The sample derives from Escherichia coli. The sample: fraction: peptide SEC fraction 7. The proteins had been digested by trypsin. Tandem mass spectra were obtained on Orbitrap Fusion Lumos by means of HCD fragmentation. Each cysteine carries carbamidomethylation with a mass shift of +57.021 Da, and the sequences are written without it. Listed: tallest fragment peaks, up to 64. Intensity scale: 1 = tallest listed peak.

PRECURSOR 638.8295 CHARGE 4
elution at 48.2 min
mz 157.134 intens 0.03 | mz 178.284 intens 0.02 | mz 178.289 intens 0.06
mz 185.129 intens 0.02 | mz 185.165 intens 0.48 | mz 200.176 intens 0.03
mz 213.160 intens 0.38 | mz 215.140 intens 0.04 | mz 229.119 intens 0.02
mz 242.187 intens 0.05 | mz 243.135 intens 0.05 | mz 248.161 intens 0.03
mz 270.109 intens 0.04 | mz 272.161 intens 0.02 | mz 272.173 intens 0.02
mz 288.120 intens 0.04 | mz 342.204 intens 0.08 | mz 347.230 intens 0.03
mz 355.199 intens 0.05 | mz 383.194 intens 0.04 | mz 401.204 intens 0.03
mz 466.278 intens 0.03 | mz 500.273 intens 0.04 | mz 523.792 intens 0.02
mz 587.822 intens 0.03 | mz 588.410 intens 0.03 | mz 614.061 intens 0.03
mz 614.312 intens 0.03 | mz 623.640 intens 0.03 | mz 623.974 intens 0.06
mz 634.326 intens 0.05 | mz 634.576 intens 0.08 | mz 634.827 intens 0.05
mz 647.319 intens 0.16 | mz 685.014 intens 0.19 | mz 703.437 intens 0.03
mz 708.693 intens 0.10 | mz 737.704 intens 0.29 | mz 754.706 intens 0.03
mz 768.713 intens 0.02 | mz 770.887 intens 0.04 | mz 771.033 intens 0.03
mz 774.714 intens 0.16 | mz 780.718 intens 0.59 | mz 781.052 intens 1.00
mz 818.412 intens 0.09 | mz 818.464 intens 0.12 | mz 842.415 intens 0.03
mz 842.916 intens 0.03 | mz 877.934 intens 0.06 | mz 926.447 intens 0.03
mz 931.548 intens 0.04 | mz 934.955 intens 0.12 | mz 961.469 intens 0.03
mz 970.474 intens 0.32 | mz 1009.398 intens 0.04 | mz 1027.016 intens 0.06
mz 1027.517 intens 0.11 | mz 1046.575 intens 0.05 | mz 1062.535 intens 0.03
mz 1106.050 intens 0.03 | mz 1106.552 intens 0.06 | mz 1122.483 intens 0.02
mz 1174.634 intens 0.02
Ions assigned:
y2 +TK: 248.161
y3 +V: 347.230
y5 +LK: 588.410
y6 +D: 703.437
y7 +D: 818.464
y8 +I: 931.548
y8(2+): 466.278
y9 +D: 1046.575
y9(2+): 523.792
y11 +GA: 1174.634
y11(2+): 587.822
y14(2+) +HND: 770.887
y15(2+) +E[+14.0157]: 842.415
y16(2+) +A: 877.934
y17(2+) +N: 934.955
y17(3+): 623.640
y18(2+) +A: 970.474
y18(3+): 647.319
y19(2+) +I: 1027.016
y19(3+): 685.014
y20(2+) +A: 1062.535
y20(3+): 708.693
y21(2+) +S: 1106.050
y21(3+): 737.704
y22(3+) +E: 780.718
y23(3+) +L: 818.412
y23(4+): 614.061
b2 +VL: 213.160
b3 +E: 342.204
b5 +SA: 500.273
y17-NH3(2+): 926.447
y18-H2O(2+): 961.469
a2: 185.165
p-H2O(4+): 634.326
p-NH3(4+): 634.576
AI-CO internal: 157.134
AI internal: 185.129
LE-CO internal: 215.140
DI internal: 229.119
LK internal: 242.187
LE internal: 243.135
ESA-H2O internal: 270.109
SAI internal: 272.161
ESA internal: 288.120
LESA internal: 401.204
y23(4+) 13C: 614.312
y17(3+) 13C: 623.974
p-NH3(4+) 13C: 634.827
y22(3+) 13C: 781.052
y15(2+) 13C: 842.916
y19(2+) 13C: 1027.517
y21(2+) 13C: 1106.552
Peptide: VLESAIANAE[+14.0157]HNDGADIDDLKVTK
Confidence: fairly confident, 85%
Alternatives: none close
Modifications: methylation on E10
Molecular formula: C108H178N30O41
Calculated monoisotopic mass: 2551.2766 Da
Precursor error: +4.8 ppm
Matched intensity: 91%
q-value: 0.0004
Source protein: Large ribosomal subunit protein uL22 (rplV, P61177)
Residues: 50-73
Protein's organism: Escherichia coli
Observed mass: 2551.289 Da
Order not shown by the fragments: H11-D13, G14-A15, L20-K21, T23-K24